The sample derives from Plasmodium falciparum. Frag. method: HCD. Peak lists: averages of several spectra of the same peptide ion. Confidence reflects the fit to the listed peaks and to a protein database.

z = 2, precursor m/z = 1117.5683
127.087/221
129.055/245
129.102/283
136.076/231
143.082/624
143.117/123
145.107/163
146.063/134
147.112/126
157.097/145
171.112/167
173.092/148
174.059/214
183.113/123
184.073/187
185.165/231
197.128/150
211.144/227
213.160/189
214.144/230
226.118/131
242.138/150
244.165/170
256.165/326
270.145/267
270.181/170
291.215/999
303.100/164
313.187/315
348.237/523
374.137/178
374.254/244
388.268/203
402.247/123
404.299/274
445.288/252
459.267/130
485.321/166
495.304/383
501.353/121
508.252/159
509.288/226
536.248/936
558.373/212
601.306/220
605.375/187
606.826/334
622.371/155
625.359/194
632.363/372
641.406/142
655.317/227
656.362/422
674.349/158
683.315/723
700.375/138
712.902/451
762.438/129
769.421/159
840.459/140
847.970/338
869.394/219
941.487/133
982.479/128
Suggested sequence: [iTRAQ4plex]-DFEFWLSEAETLLAM[Oxidation]K[iTRAQ4plex]
Certainty: 90%
Elemental formula: C98[13C]6H156N20[15N]2O30S
Monoisotopic mass: 2233.1220 Da
Share of listed intensity explained: 29%
Bonds covered: 7 of 15
Residues the ladder does not order: D1-E3, S7-L12, A14-M15
Matched peaks: 145.107 [intact tag], 291.215 [y1], 374.254 [y2-64], 445.288 [y3-64], 508.252 [a3], 509.288 [y3], 536.248 [b3], 558.373 [y4-64], 622.371 [y4], 655.317 [a4], 683.315 [b4], 869.394 [b5], 982.479 [b6]